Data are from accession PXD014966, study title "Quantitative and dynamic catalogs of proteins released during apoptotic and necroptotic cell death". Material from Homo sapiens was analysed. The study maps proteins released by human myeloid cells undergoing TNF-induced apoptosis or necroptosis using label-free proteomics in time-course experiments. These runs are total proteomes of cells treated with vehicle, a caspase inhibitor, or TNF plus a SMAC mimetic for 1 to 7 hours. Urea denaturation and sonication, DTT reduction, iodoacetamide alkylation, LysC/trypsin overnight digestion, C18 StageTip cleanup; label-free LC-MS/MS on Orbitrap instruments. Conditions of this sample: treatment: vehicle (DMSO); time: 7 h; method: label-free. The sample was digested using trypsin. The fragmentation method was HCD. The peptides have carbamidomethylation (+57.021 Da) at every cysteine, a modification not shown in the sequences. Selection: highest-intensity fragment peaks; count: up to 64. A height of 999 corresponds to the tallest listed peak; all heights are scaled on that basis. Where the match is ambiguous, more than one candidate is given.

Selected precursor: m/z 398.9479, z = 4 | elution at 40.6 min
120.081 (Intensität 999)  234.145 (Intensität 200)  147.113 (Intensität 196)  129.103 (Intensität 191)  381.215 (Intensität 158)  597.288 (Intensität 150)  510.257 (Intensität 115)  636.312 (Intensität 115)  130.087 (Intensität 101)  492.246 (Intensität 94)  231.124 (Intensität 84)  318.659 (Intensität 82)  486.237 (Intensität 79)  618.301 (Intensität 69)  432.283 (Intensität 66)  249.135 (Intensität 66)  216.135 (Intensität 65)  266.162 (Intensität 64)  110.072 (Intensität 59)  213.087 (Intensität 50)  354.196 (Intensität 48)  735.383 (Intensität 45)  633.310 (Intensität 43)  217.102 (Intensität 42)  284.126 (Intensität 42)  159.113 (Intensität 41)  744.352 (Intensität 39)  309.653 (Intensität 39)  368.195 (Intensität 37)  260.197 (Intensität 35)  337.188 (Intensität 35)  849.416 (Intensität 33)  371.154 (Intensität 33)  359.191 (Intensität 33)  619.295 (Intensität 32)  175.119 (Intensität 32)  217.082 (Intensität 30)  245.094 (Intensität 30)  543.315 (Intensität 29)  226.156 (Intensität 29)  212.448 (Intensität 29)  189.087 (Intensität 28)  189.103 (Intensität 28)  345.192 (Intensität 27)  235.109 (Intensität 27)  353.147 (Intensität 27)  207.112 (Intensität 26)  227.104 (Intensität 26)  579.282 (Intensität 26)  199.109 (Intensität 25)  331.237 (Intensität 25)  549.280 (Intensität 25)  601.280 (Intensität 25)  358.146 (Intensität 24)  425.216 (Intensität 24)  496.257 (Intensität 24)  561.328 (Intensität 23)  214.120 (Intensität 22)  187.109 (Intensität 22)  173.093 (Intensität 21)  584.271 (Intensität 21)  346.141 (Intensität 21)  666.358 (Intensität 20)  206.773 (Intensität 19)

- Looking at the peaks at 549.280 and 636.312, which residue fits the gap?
  Gap 87.032: serine (S), residue mass 87.032.

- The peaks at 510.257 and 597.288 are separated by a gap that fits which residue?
  Spacing 87.031 -> serine (S), residue mass 87.032.

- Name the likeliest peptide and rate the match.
  KHPDASVNFSEFSK, probability 99%

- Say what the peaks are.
  147.11 y1+, 234.15 y2+, 381.22 y3+, 510.26 y4+, 597.29 y5+, 744.35 y6+, 266.16 b2+, 549.28 b5+, 636.31 b6+, 318.66 b6++, 735.38 b7+, 368.20 b7++, 849.42 b8+, 425.22 b8++, 129.10 y1-H2O+, 130.09 y1-NH3+, 216.14 y2-H2O+, 492.25 y4-H2O+, 579.28 y5-H2O+, 249.14 b2-NH3+, 618.30 b6-H2O+, 309.65 b6-H2O++, 359.19 b7-H2O++, 159.11 int(SV-CO), 187.11 int(SV), 189.09 int(SE-CO), 207.11 int(FS-CO), 213.09 int(PD), 214.12 int(VN), 217.08 int(SE), 235.11 int(FS), 284.13 int(PDA), 371.15 int(PDAS), 584.27 int(PDASVN), 110.07 imm H, 120.08 imm F
Looks chimeric with: KPEMFETAIK (3+), giving 226.16 b2+, 260.20 y2+, 331.24 y3+, 432.28 y4+, 486.24 b4+, 561.33 y5+, 633.31 b5+